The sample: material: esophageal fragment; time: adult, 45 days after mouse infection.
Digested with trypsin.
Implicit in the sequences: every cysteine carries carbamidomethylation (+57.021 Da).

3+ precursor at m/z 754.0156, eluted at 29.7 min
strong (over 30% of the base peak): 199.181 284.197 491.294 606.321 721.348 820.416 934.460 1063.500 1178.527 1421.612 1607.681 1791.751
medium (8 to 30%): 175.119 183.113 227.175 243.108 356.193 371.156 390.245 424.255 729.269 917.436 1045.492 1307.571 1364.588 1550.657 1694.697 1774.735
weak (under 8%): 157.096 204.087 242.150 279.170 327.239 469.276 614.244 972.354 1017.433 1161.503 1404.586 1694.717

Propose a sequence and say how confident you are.
LIGANPSGEGGEDENVDDTSKR - secure

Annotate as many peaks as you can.
mz,ion
175.119,y1
390.245,y3
491.294,y4
606.321,y5
721.348,y6
820.416,y7
934.460,y8
1063.500,y9
1178.527,y10
1307.571,y11
1364.588,y12
1421.612,y13
1550.657,y14
1607.681,y15
1694.717,y16
1791.751,y17
1017.433,y20 2+
227.175,b2
284.197,b3
469.276,b5
917.436,y8-NH3
1045.492,y9-H2O
1161.503,y10-NH3
1404.586,y13-NH3
1774.735,y17-NH3
199.181,a2
242.150,int. IGA
243.108,int. GAN
356.193,int. IGAN
371.156,int. PSGE

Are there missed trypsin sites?
1 (after K21).

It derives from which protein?
Translationally-controlled tumor protein homolog (TCTP, Q95WA2), residues 45 to 66; it is shared, with other genes numbering 2.